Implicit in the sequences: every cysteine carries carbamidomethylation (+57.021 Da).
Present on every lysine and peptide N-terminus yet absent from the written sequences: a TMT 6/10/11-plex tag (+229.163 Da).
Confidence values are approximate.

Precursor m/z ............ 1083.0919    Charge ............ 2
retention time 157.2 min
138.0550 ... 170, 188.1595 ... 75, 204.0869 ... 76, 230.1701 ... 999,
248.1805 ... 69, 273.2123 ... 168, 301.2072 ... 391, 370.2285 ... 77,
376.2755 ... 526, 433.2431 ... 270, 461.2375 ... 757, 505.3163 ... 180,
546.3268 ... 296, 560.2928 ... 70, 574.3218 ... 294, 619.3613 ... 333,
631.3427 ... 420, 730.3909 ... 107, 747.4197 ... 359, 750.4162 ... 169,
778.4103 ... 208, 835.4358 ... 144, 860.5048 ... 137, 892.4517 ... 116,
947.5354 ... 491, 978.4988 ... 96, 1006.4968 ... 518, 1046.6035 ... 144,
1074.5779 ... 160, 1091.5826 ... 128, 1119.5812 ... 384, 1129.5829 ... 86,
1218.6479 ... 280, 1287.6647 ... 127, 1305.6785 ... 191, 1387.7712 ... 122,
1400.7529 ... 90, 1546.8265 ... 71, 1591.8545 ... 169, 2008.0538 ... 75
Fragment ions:
| m/z | ion |
|---|---|
| 376.2755 | y1 |
| 505.3163 | y2 |
| 619.3613 | y3 |
| 747.4197 | y4 |
| 860.5048 | y5 |
| 947.5354 | y6 |
| 1046.6035 | y7 |
| 1387.7712 | y11 |
| 1591.8545 | y13 |
| 301.2072 | b1 |
| 461.2375 | b2 |
| 574.3218 | b3 |
| 631.3427 | b4 |
| 778.4103 | b5 |
| 835.4358 | b6 |
| 892.4517 | b7 |
| 1006.4968 | b8 |
| 1119.5812 | b9 |
| 1218.6479 | b10 |
| 1305.6785 | b11 |
| 1546.8265 | b13 |
| 730.3909 | y4-NH3 |
| 1287.6647 | b11-H2O |
| 1400.7529 | b12-H2O |
| 273.2123 | a1 |
| 433.2431 | a2 |
| 546.3268 | a3 |
| 750.4162 | a5 |
| 978.4988 | a8 |
| 1091.5826 | a9 |
| 1074.5779 | p-NH3^2 |
| 230.1701 | intact tag |
Proposed sequence: ACIGFGGNLVSIQNEK
Estimated confidence: confident, 99%
Modifications: only the fixed ones | Elemental formula: C89[13C]8H159N23[15N]2O28S | Monoisotopic mass: 2164.1716 Da | Error: -1.1 ppm | Bond coverage: 15 of 15 | Neutral mass: 2164.169 Da

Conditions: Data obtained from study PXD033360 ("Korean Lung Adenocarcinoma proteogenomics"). Species sampled: Homo sapiens. The sample: material: lung tissue; clinical group: never-smoker lung adenocarcinoma without EGFR or ALK alteration; extract: tryptic peptides, high-pH reversed-phase fraction, global proteome; fraction: 13. Cleavage enzyme: trypsin. Data were collected with HCD fragmentation on Q Exactive.